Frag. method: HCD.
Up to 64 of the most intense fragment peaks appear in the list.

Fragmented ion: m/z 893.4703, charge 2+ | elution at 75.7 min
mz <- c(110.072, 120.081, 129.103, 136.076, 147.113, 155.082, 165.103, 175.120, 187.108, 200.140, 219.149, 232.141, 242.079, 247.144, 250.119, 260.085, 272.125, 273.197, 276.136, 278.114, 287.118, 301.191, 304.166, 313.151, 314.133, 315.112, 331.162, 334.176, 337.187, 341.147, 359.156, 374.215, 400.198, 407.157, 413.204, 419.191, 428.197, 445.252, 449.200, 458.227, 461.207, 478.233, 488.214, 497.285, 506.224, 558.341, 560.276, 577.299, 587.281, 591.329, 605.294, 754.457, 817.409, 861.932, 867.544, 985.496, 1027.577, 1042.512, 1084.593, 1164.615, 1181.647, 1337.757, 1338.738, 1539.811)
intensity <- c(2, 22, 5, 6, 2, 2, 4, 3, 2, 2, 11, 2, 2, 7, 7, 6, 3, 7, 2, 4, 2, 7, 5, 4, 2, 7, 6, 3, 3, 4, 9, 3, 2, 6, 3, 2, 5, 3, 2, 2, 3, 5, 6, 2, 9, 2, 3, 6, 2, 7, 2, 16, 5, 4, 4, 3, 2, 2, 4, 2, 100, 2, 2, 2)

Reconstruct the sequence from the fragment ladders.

The neutral mass calculated from the precursor m/z 893.4703 and charge 2+ is 1784.926 Da.

Series: y; read from: C-terminus; start: water plus a proton (19.018):
y1 175.120: +156.102 = R
y2 232.141: +57.021 = G
y4 374.215: +142.074 = possibly A + A
y5 445.252: +71.037 = A
y6 558.341: +113.089 = L/I
y8 754.457: +196.116 = a gap that fits P + V (order open)
y9 867.544: +113.087 = L/I
y10 1027.577: +160.033 = C(+57.02)
y11 1084.593: +57.016 = G
y12 1181.647: +97.054 = P
y ion 1539.811: +358.164 = unidentified residues
From the last y ion to the whole peptide (MH+): 246.12 = a gap that fits F + V, or M(+15.99) + V (order open)

b series | from N-terminus | start H+ (1.007):
b2 247.144: +246.137 = a gap that fits F + V (order open)
b3 334.176: +87.032 = S
b4 449.200: +115.024 = D
b5 506.224: +57.024 = G
b6 605.294: +99.070 = V

Result: (246.137 Da)SDGVPGC(cam)L(196.116 Da)LA(142.074 Da)GR, incomplete where a mass is shown. Each L may be isoleucine.

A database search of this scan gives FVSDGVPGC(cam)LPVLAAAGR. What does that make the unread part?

246.137 = FV (calculated 246.137)
196.116 = PV (calculated 196.121)
142.074 = AA (calculated 142.074)
Whole peptide: calculated 1784.924 Da, measured 1784.926.

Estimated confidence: 99%
Interpreted peaks: 1181.647 (y12) | 120.081 (imm. F) | 754.457 (y8) | 219.149 (a2) | 506.224 (b5) | 359.156 (internal VSDG) | 247.144 (b2) | 315.112 (internal PGC(cam)) | 591.329 (y12++) | 577.299 (a6) | 488.214 (b5-H2O) | 478.233 (a5) | 428.197 (internal PGC(cam)L) | 1084.593 (y11) | 867.544 (y9) | 175.120 (y1) | 445.252 (y5) | 272.125 (internal DGV) | 374.215 (y4) | 334.176 (b3) | 587.281 (b6-H2O) | 1164.615 (y12-NH3) | 558.341 (y6) | 1539.811 (y16) | 187.108 (internal VS) | 1027.577 (y10) | 449.200 (b4) | 155.082 (internal PG) | 605.294 (b6) | 232.141 (y2)